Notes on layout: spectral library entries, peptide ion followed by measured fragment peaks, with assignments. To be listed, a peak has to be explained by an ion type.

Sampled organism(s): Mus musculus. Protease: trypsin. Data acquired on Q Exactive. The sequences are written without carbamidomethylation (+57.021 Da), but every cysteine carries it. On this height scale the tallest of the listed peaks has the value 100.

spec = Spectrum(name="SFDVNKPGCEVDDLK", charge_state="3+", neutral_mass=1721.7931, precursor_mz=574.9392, peaks=[(84.045, 14, "imm E-H2O"), (84.081, 27, "imm K-NH3"), (86.097, 57, "imm L/I"), (87.055, 14, "imm N"), (102.055, 15, "imm E"), (120.081, 42, "imm F"), (129.102, 40, "y1-H2O+"), (130.086, 5, "y1-NH3+"), (147.112, 14, "y1+"), (207.114, 100, "a2+"), (235.108, 10, "b2+"), (260.198, 15, "y2+"), (350.132, 11, "b3+"), (375.221, 3, "y3+"), (490.251, 2, "y4+"), (1032.479, 35, "y9+")])
Reliability: secure, 99%